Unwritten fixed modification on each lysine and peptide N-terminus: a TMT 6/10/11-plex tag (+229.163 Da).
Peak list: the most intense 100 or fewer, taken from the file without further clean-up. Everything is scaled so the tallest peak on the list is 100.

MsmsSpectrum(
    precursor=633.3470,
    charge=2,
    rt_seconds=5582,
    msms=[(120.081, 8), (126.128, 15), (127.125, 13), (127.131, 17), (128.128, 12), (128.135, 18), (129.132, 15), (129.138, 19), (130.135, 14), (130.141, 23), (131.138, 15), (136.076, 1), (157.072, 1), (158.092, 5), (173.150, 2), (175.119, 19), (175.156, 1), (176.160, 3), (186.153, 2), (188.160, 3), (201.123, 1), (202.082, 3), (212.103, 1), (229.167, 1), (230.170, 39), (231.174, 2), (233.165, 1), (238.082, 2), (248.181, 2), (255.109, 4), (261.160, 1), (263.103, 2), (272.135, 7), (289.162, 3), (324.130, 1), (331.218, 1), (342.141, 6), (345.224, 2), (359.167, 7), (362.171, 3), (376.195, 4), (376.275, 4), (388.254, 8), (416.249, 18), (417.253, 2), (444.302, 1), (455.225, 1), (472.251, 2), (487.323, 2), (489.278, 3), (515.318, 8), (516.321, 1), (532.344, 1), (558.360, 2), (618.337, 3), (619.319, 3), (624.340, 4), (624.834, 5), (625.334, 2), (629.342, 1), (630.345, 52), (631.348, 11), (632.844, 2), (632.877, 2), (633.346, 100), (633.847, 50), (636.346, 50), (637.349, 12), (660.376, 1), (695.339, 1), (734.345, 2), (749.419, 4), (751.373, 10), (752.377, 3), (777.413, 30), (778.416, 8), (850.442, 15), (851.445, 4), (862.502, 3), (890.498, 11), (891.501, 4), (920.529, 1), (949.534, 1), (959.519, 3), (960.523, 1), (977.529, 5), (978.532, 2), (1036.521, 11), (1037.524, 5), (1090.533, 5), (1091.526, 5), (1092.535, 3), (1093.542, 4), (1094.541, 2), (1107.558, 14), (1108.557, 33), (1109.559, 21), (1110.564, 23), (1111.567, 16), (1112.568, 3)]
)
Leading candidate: WVDFLSNR
Conf.: 99%
Modifications: only the fixed ones; Formula: C56[13C]4H89N14[15N]O15; Calculated monoisotopic mass: 1264.6767 Da; Error: +2.2 ppm; Matched intensity: 78%; Cleavages seen: 7 of 7; From protein: Cysteine desulfurase, mitochondrial (Nfs1, Q9VKD3); Protein's organism: Drosophila melanogaster; Measured neutral mass: 1264.679 Da; Order not fixed by the main ion series: none
Peak labels:
- imm(F), 120.08
- tag reporter, 126.13
- tag reporter, 127.13
- tag reporter, 127.13
- tag reporter, 128.13
- tag reporter, 128.14
- tag reporter, 129.13
- tag reporter, 129.14
- tag reporter, 130.14
- tag reporter, 130.14
- tag reporter, 131.14
- y1-NH3, 158.09
- y1, 175.12
- LS internal, 201.12
- SN internal, 202.08
- cleaved tag, 230.17
- cleaved tag M+1, 231.17
- FL-CO internal, 233.17
- FL internal, 261.16
- DF internal, 263.10
- y2-NH3, 272.14
- y2, 289.16
- y3-NH3, 359.17
- VDF internal, 362.17
- y3, 376.20
- a1, 388.25
- b1, 416.25
- b1 M+1, 417.25
- y4-NH3, 472.25
- a2, 487.32
- y4, 489.28
- b2, 515.32
- b2 M+1, 516.32
- y5-H2O, 618.34
- y5-NH3, 619.32
- p-H2O²⁺, 624.34
- p-NH3²⁺, 624.83
- p-NH3²⁺ M+1, 625.33
- b3, 630.35
- b3 M+1, 631.35
- p²⁺, 633.35
- p²⁺ M+1, 633.85
- y5, 636.35
- y5 M+1, 637.35
- y6-NH3, 734.35
- a4, 749.42
- y6, 751.37
- y6 M+1, 752.38
- b4, 777.41
- b4 M+1, 778.42
- y7, 850.44
- y7 M+1, 851.45
- a5, 862.50
- b5, 890.50
- b5 M+1, 891.50
- a6, 949.53
- b6-H2O, 959.52
- b6-H2O M+1, 960.52
- b6, 977.53
- b6 M+1, 978.53

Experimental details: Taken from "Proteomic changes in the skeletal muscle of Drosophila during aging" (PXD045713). Taxon: Drosophila melanogaster. Experimental condition: run type: fraction series; strain: w1118; material: thorax (skeletal muscle), male; mixed conditions: age 1 week and 8 weeks; fraction: 12. The digestion used trypsin. Peptides were fragmented with HCD and the spectra were recorded on Orbitrap Fusion.